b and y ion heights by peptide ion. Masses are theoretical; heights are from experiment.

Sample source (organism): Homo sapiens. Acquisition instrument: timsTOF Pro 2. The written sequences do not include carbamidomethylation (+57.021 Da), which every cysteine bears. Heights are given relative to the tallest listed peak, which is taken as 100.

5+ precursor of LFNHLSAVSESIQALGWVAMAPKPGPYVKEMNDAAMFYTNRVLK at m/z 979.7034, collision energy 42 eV
  [375.203,45] = b3
  [485.261,60] = b9²⁺
  [512.262,36] = b4
  [549.783,100] = b10²⁺
  [586.318,54] = y9²⁺
  [593.299,64] = b11²⁺
  [625.346,26] = b5
  [712.378,47] = b6
  [713.870,92] = b13²⁺
  [714.869,98] = y12²⁺
  [730.457,38] = y6
  [749.388,79] = b14²⁺
  [783.415,36] = b7
  [805.930,40] = b15²⁺
  [834.441,73] = b16²⁺
  [882.483,39] = b8
  [893.520,47] = y7
  [901.932,33] = y15²⁺
  [969.515,16] = b9
  [1015.514,54] = y17²⁺
  [1040.589,23] = y8
  [1098.558,55] = b10
  [1185.590,52] = b11
  [1222.609,31] = y21²⁺
  [1298.674,28] = b12
  [1313.703,36] = y11
  [1335.182,23] = y23²⁺

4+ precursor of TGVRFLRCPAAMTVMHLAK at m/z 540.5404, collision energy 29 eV
  [468.293,48] = y4
  [495.769,63] = b8²⁺
  [536.786,77] = y10²⁺
  [544.295,47] = b9²⁺
  [579.814,86] = b10²⁺
  [599.333,67] = y5
  [615.332,70] = b11²⁺
  [680.852,99] = b12²⁺
  [698.402,72] = y6
  [731.376,58] = b13²⁺
  [780.911,100] = b14²⁺
  [799.449,35] = y7

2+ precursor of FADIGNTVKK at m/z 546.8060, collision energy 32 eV
  [219.113,53] = b2
  [334.140,39] = b3
  [374.276,54] = y3
  [447.224,58] = b4
  [475.324,35] = y4
  [646.388,100] = y6
  [759.472,22] = y7
  [874.499,99] = y8
  [945.536,55] = y9
  [946.499,29] = b9

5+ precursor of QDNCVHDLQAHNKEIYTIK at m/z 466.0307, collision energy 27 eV
  [260.197,57] = y2
  [361.245,36] = y3
  [491.706,100] = b8²⁺
  [524.308,57] = y4
  [608.838,65] = y10²⁺
  [637.392,57] = y5
  [766.435,58] = y6
  [894.529,38] = y7
  [901.916,57] = b15²⁺
  [982.405,45] = b8
  [1008.572,58] = y8

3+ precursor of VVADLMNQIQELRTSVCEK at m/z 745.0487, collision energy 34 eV
  [199.144,20] = b2
  [270.181,32] = b3
  [385.208,25] = b4
  [436.186,21] = y3
  [440.221,24] = y7²⁺
  [496.763,32] = y8²⁺
  [498.292,24] = b5
  [561.285,30] = y9²⁺
  [622.286,18] = y5
  [625.314,31] = y10²⁺
  [629.333,21] = b6
  [681.856,26] = y11²⁺
  [723.334,14] = y6
  [743.376,24] = b7
  [745.885,23] = y12²⁺
  [802.907,40] = y13²⁺
  [806.430,33] = b14²⁺
  [849.946,7] = b15²⁺
  [868.427,60] = y14²⁺
  [871.434,27] = b8
  [924.969,52] = y15²⁺
  [982.482,34] = y16²⁺
  [992.519,34] = y8
  [1018.001,100] = y17²⁺
  [1067.535,30] = y18²⁺
  [1112.577,13] = b10
  [1121.562,20] = y9
  [1249.620,14] = y10

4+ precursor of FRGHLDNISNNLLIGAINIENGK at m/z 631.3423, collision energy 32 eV
  [363.688,53] = b6²⁺
  [420.709,78] = b7²⁺
  [447.220,57] = y4
  [498.257,46] = b4
  [514.790,91] = y10²⁺
  [560.304,17] = y5
  [571.332,80] = y11²⁺
  [577.789,67] = b10²⁺
  [634.810,20] = b11²⁺
  [674.347,72] = y6
  [691.352,88] = b12²⁺
  [747.894,100] = b13²⁺
  [787.431,75] = y7
  [840.411,49] = b7
  [858.468,41] = y8
  [915.489,64] = y9
  [953.495,56] = b8
  [1028.573,43] = y10
  [1040.527,37] = b9
  [1141.658,57] = y11
  [1154.570,50] = b10
  [1268.613,22] = b11

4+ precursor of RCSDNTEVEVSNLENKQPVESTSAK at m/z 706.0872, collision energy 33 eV
  [218.150,76] = y2
  [305.182,43] = y3
  [317.139,5] = b2
  [367.648,39] = b6²⁺
  [409.716,68] = y8²⁺
  [493.262,49] = y5
  [519.198,43] = b4
  [537.793,40] = y10²⁺
  [546.225,61] = b9²⁺
  [594.815,50] = y11²⁺
  [595.759,58] = b10²⁺
  [622.304,34] = y6
  [633.241,47] = b5
  [639.275,71] = b11²⁺
  [659.336,57] = y12²⁺
  [721.373,64] = y7
  [734.289,25] = b6
  [752.838,71] = b13²⁺
  [772.899,42] = y14²⁺
  [816.415,32] = y15²⁺
  [818.425,72] = y8
  [863.331,100] = b7
  [865.950,61] = y16²⁺
  [930.471,56] = y17²⁺
  [946.484,53] = y9
  [962.400,59] = b8
  [980.005,42] = y18²⁺
  [1002.458,32] = b17²⁺
  [1044.526,35] = y19²⁺
  [1074.579,45] = y10
  [1091.442,49] = b9

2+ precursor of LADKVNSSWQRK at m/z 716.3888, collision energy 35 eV
  [431.272,100] = y3
  [527.319,96] = b5
  [704.384,56] = y5
  [791.416,31] = y6
  [905.459,76] = y7
  [1004.527,54] = y8
  [1247.649,46] = y10

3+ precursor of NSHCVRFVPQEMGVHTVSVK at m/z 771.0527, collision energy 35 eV
  [333.213,29] = y3
  [479.263,69] = y9²⁺
  [500.743,64] = b8²⁺
  [533.329,61] = y5
  [549.269,44] = b9²⁺
  [598.240,81] = b5
  [613.298,97] = b10²⁺
  [656.340,46] = y12²⁺
  [670.388,43] = y6
  [677.820,36] = b11²⁺
  [743.340,33] = b12²⁺
  [769.457,32] = y7
  [771.851,33] = b13²⁺
  [826.478,100] = y8
  [957.519,17] = y9
  [987.008,34] = y17²⁺
  [989.972,23] = b17²⁺
  [1000.478,22] = b8
  [1055.538,49] = y18²⁺
  [1086.561,20] = y10
  [1311.673,6] = y12
  [1354.632,34] = b11
  [1641.762,6] = b14

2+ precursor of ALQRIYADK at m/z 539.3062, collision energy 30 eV
  [333.177,92] = y3
  [582.372,91] = b5
  [745.436,100] = b6
  [816.473,83] = b7
  [893.484,75] = y7
  [931.500,66] = b8
  [1006.568,39] = y8

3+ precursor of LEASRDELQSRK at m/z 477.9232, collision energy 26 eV
  [380.719,32] = y6²⁺
  [390.246,26] = y3
  [518.305,30] = y4
  [559.799,79] = y9²⁺
  [595.318,86] = y10²⁺
  [659.839,100] = y11²⁺
  [672.331,35] = b6
  [760.431,13] = y6
  [801.374,37] = b7
  [914.458,23] = b8